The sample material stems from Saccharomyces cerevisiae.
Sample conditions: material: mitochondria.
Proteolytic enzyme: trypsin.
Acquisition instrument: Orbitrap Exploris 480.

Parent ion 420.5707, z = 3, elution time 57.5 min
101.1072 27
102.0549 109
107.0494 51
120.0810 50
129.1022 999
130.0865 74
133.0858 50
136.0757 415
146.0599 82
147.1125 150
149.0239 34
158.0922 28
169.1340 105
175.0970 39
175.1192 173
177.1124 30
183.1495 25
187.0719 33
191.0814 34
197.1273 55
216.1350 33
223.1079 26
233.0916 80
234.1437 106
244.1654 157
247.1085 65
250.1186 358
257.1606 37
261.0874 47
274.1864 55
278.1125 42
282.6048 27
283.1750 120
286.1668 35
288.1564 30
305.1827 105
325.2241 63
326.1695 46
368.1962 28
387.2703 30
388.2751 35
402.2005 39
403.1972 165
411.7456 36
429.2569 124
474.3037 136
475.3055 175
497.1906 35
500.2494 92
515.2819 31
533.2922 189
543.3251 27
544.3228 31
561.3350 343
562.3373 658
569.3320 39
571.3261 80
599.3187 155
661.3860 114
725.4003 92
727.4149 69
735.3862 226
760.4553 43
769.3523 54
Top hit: (-17.03)-QYKPVKIDASK
Match confidence: confident, 99%
Precursor mass error: -1.5 ppm
Explained intensity: 46%
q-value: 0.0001
Protein match: ATP synthase subunit d, mitochondrial (ATP7, P30902)
Position in protein: 78-88
Organism: Saccharomyces cerevisiae
Order not fixed by the main ion series: Q1-K3, I7-D8
Assignments: 129.1022 [y1-H2O] | 136.0757 [immonium Y] | 533.2922 [y5] | 403.1972 [b3] | 599.3187 [b5] | 147.1125 [y1] | 429.2569 [y8^2] | 661.3860 [y6] | 234.1437 [y2] | 305.1827 [y3] | 500.2494 [b4] | 571.3261 [a5] | 130.0865 [y1-NH3] | 727.4149 [b6] | 247.1085 [a2] | 325.2241 [internal-KPV] | 760.4553 [y7] | 402.2005 [y4-H2O] | 411.7456 [b7-H2O^2] | 216.1350 [y2-H2O] | 515.2819 [y5-H2O] | 288.1564 [y3-NH3] | 101.1072 [immonium K]